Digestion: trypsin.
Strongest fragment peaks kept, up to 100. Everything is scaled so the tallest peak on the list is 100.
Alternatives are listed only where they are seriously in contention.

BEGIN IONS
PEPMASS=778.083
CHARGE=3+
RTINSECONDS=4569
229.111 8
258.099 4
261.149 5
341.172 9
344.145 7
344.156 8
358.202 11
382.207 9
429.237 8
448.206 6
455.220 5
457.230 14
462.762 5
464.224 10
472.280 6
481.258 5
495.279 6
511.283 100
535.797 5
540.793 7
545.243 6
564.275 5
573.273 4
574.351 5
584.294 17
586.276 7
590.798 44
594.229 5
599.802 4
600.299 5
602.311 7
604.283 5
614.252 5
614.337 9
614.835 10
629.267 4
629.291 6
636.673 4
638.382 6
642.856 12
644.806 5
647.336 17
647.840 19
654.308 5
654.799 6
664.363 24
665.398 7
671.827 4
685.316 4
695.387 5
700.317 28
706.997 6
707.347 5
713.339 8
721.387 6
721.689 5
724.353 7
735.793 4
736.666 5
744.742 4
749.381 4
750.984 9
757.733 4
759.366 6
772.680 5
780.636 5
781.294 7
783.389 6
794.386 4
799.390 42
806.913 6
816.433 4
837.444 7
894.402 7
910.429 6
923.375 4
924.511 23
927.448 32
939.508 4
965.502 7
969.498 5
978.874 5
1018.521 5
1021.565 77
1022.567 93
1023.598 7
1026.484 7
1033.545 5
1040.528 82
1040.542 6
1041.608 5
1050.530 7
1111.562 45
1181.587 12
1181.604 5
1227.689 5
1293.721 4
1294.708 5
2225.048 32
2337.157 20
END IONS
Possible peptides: {"(+57.02)-SAQLGDAVQLASLPPAGDILPNK": "35%"}
Neutral mass: 2331.227 Da
Fragment annotation:
ion	m/z
y10(2+)	511.283
y10 iso1	1022.567
y10	1021.565
b11	1111.562
b8	799.390
b9	927.448
b7	700.317
y9	924.511
b12-17	1181.587
y3	358.202
b3	344.156
b9-17	910.429
b6	629.291
b10	1040.542
y9(2+)	462.762